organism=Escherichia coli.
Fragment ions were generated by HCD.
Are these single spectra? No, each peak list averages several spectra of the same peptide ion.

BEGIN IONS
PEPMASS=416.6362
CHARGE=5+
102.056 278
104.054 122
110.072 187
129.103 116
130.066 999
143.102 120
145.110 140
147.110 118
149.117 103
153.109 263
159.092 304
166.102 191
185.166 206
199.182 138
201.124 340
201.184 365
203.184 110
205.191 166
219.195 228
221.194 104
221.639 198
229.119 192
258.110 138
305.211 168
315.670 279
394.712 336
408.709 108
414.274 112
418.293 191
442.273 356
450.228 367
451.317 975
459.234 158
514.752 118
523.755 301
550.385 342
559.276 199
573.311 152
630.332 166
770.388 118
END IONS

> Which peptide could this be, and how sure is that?
[+304.2054]-HMGWTEAADLIVK[+304.2054]
Confidence in the match: very strong, 99%
Other contenders: nothing close

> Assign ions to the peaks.
451.317 is y1 | 550.385 is y2 | 442.273 is b1 | 221.639 is b1^2 | 573.311 is b2 | 630.332 is b3 | 315.670 is b3^2 | 408.709 is b4^2 | 459.234 is b5^2 | 523.755 is b6^2 | 559.276 is b7^2 | 450.228 is b5-H2O^2 | 514.752 is b6-H2O^2 | 414.274 is a1 | 201.124 is DL-CO internal | 229.119 is DL internal | 258.110 is AAD internal | 102.056 is immonium E | 104.054 is immonium M | 110.072 is immonium H | 159.092 is immonium W | 305.211 is intact tag

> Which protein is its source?
Isocitrate dehydrogenase [NADP] (icd, P08200), residues 366 to 378.

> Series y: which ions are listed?
y1 and y2.

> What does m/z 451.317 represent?
At m/z 451.317: y1, corresponding to the last residue (K), charge 1+.

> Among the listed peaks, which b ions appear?
b1, b2, b3, b4, b5, b6 and b7.